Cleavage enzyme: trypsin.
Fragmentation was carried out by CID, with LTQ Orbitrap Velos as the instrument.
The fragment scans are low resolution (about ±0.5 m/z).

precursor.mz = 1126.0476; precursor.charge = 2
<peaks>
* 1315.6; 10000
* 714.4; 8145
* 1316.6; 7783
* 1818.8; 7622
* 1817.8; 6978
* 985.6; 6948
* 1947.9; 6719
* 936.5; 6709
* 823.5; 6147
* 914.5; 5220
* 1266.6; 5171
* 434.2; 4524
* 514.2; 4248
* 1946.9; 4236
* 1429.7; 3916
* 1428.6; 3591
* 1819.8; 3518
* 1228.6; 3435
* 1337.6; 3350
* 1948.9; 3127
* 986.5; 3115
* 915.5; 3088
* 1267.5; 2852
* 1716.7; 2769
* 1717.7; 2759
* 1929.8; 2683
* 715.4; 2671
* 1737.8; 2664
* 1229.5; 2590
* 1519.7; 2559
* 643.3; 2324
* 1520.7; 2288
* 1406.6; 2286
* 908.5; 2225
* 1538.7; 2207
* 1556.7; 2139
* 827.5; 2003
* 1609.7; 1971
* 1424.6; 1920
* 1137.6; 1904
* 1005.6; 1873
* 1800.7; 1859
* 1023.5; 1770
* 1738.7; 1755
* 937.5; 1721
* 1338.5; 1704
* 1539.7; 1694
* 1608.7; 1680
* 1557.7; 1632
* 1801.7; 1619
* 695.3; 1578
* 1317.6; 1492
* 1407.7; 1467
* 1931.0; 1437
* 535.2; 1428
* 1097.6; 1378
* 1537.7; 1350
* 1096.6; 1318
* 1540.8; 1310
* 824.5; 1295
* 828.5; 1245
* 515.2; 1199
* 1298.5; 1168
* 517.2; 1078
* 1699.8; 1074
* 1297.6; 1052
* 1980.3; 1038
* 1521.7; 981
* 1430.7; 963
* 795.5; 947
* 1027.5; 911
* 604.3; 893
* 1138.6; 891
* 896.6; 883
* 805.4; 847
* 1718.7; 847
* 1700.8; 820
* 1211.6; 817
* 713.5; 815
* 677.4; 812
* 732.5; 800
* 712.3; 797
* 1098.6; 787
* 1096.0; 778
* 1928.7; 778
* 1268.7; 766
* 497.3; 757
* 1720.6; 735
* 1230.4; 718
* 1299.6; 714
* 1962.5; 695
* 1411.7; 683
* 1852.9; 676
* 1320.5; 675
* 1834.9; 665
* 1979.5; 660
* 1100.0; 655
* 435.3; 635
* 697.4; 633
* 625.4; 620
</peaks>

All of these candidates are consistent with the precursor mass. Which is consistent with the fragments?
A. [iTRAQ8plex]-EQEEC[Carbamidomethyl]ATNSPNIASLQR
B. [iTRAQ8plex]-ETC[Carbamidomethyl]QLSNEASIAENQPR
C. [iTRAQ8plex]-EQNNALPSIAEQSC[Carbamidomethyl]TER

Candidate B, [iTRAQ8plex]-ETC[Carbamidomethyl]QLSNEASIAENQPR. b and y ions with a match: 6 for A, 26 for B and 3 for C.

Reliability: near certain
Matched peaks: y4 (514.2), y5 +E (643.3), y6 +A (714.4), y7 +I (827.5), y8 +S (914.5), y9 +A (985.6), y11 +NE (1228.6), y12 +S (1315.6), y13 +L (1428.6), y14 +Q (1556.7), y15 +C[Carbamidomethyl] (1716.7), y16 +T (1817.8), b1 +[iTRAQ8plex]-E (434.2), b2 +T (535.2), b3 +C[Carbamidomethyl] (695.3), b4 +Q (823.5), b5 +L (936.5), b6 +S (1023.5), b7 +N (1137.6), b8 +E (1266.6), b9 +A (1337.6), b10 +S (1424.6), b11 +I (1537.7), b12 +A (1608.7), b13 +E (1737.8), y4-17 (497.3), y5-18 (625.4), y6-17 (697.4), y11-17 (1211.6), y12-18 (1297.6), y12-17 (1298.5), y13-17 (1411.7), y14-18 (1538.7), y15-17 (1699.8), b2-18 (517.2), b3-18 (677.4), b4-18 (805.4), b9-17 (1320.5), b10-18 (1406.6), b11-18 (1519.7), b13-17 (1720.6), b14-17 (1834.9), a5 (908.5), b1 isotope (435.3), y4 isotope (515.2), y6 isotope (715.4), b4 isotope (824.5), y7 isotope (828.5), y8 isotope (915.5), b5 isotope (937.5), y9 isotope (986.5), b7 isotope (1138.6), y11 isotope (1229.5), b8 isotope (1267.5), y12-17 isotope (1299.6), y12 isotope (1316.6), b9 isotope (1338.5), y13 isotope (1429.7), y14 isotope (1557.7), b12 isotope (1609.7), y15-17 isotope (1700.8), y15 isotope (1717.7), b13 isotope (1738.7), y16 isotope (1818.8)